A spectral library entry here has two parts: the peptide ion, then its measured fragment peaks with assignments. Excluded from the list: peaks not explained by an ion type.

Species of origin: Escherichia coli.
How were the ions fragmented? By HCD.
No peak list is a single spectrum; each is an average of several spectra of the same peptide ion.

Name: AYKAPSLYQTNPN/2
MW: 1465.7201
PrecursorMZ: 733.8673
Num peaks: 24
101.072 25 imm Q
133.062 50 y1
136.077 105 imm Y
207.114 64 a2
212.104 42 y2-H2O
213.089 83 y2-NH3
230.115 999 y2
292.131 35 int. YQ
298.177 19 int. PSL
326.147 27 y3-H2O
327.132 31 y3-NH3
344.159 70 y3
363.205 20 b3
416.232 42 b4-H2O
434.243 118 b4
461.240 24 int. PSLY
589.300 39 int. PSLYQ
690.343 20 int. PSLYQT
731.412 52 b7
894.477 44 b8
1022.530 30 b9
1219.611 19 b11-H2O
1220.596 26 b11-NH3
1237.630 121 b11
Conf.: 99%

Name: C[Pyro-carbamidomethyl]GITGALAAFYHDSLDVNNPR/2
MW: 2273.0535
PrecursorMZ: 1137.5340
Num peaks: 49
110.071 253 imm H
120.081 99 imm F
136.076 72 imm Y
158.093 27 y1-NH3
159.077 68 int. TG
175.119 112 y1
197.129 37 int. IT-H2O
212.103 30 int. NP
215.139 33 int. IT
230.114 178 int. TGA
242.150 58 int. GAL
253.094 96 int. HD
255.145 145 y2-NH3
273.135 31 int. YH-CO
286.122 160 a3
301.129 56 int. YH
313.188 40 int. GALA
314.117 120 b3
369.186 79 y3-NH3
386.213 63 y3
397.154 355 b4-H2O
415.165 210 b4
416.161 63 int. YHD
448.200 35 int. FYH
454.176 999 b5-H2O
472.186 724 b5
483.232 47 y4-NH3
500.258 99 y4
525.213 42 b6-H2O
543.223 859 b6
563.225 33 int. FYHD
583.781 120 y10^2
599.326 496 y5
656.307 290 b7
665.313 36 y11^2
714.353 111 y6
727.344 156 b8
798.383 47 b9
827.438 65 y7
914.469 445 y8
1012.477 39 y9-NH3
1029.496 325 y9
1149.538 39 y10-NH3
1166.556 339 y10
1329.619 264 y11
1476.687 207 y12
1547.725 208 y13
1618.762 197 y14
1731.850 69 y15
Conf.: 99%

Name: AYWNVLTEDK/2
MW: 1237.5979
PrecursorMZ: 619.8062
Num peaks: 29
86.097 608 imm L/I
87.056 59 imm N
129.102 247 y1-H2O
130.086 131 y1-NH3
136.076 999 imm Y
147.113 181 y1
159.092 900 imm W
185.165 146 int. VL-CO
186.124 98 int. NV-CO
187.144 44 int. LT-CO
197.128 61 int. LT-H2O
207.113 600 a2
213.160 90 int. VL
214.118 72 int. NV
215.139 97 int. LT
231.095 46 int. TE
235.106 84 b2
244.129 47 y2-H2O
262.140 230 y2
301.129 180 int. WN
327.203 37 int. NVL
373.172 111 y3-H2O
391.182 55 y3
400.198 69 int. WNV
492.229 185 y4
605.313 152 y5
704.381 77 y6
818.427 122 y7
1004.503 77 y8
Conf.: 99%

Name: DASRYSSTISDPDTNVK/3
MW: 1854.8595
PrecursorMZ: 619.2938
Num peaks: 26
129.102 256 y1-H2O
130.086 118 y1-NH3
136.076 138 imm Y
147.113 214 y1
159.077 172 a2
187.071 112 b2
201.123 120 int. IS
314.135 80 int. PDT
337.179 342 y6^2
360.225 80 y3
428.178 128 int. PDTN
461.272 256 y4
527.246 146 int. PDTNV
576.299 140 y5
673.351 999 y6
680.299 124 b6
749.321 105 b7-H2O
767.331 109 b7
788.376 140 y7
840.385 134 a8
850.368 461 b8-H2O
868.378 553 b8
875.410 399 y8
953.468 85 a9
981.462 107 b9
1183.523 89 b11
Conf.: 99%

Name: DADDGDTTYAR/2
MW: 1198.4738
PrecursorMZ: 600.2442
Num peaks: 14
136.076 267 imm Y
159.077 999 a2
175.119 264 y1
187.072 678 b2
231.061 107 int. DD
246.156 144 y2
302.099 210 b3
409.221 130 y3
510.266 220 y4
611.314 438 y5
726.341 190 y6
783.362 560 y7
898.390 434 y8
1013.415 526 y9
Conf.: 99%